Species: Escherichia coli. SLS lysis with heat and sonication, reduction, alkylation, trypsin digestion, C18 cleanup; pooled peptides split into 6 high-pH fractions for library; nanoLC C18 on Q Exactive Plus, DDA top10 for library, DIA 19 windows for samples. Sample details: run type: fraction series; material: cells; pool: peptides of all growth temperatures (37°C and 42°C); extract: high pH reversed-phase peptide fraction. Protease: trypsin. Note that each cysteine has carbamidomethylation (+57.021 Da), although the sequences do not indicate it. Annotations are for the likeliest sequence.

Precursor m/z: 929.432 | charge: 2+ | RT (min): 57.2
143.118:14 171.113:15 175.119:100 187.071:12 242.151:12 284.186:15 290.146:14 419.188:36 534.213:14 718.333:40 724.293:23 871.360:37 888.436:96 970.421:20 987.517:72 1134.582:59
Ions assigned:
mz,ion
175.119,y1
290.146,y2
419.188,y3
534.213,y4
718.333,y6
888.436,y8
987.517,y9
1134.582,y10
171.113,b2
242.151,b3
724.293,b7
871.360,b8
970.421,b9
143.118,a2
187.071,int(AD)
Putative peptide: GLADDDHFVGLAIDEDR, probability 99%
Modifications: none | Theoretical neutral mass: 1856.8541 Da | Intensity explained: 97% | Protein's organism: Escherichia coli | Measured neutral mass: 1856.849 Da | Residues the ladder does not order: G1-L2, D4-H7, G10-L11, A12-I13